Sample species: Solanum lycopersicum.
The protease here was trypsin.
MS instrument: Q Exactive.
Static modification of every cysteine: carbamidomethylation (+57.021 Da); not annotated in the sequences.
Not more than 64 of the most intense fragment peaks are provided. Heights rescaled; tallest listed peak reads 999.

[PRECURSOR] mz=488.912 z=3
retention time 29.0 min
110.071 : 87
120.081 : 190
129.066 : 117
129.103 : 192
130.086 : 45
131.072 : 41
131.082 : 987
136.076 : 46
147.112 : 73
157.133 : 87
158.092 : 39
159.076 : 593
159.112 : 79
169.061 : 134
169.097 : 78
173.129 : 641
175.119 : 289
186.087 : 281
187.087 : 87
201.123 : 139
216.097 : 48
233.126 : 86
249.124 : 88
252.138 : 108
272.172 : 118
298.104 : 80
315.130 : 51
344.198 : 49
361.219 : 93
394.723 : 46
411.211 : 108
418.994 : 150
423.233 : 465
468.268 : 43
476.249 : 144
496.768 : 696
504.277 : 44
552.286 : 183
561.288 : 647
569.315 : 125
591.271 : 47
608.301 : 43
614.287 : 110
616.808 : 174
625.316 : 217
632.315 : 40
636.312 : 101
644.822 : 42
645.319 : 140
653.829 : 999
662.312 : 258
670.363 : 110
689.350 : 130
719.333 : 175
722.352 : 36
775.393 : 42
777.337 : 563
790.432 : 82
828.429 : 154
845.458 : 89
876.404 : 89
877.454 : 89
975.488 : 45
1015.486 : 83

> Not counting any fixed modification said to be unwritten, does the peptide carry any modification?
No, none to report.

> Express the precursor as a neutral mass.
M = (m/z − 1.00728) × 3 = 1463.714 Da.

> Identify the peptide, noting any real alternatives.
SAGQEFGTTTGRPR
Confidence: high, 99%

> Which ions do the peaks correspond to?
120.081 (immonium F), 129.066 (internal AG), 131.082 (a2), 158.092 (y1-NH3), 159.076 (b2), 175.119 (y1), 186.087 (internal GQ), 216.097 (b3), 272.172 (y2), 315.130 (internal GQE), 344.198 (y6^2+), 394.723 (y7^2+), 423.233 (y8^2+), 468.268 (y4-NH3), 496.768 (y9^2+), 552.286 (y10-H2O^2+), 561.288 (y10^2+), 569.315 (y5-NH3), 616.808 (y11-NH3^2+), 625.316 (y11^2+), 644.822 (y12-H2O^2+), 645.319 (y12-NH3^2+), 653.829 (y12^2+), 670.363 (y6-NH3), 689.350 (y13^2+), 828.429 (y8-NH3), 845.458 (y8)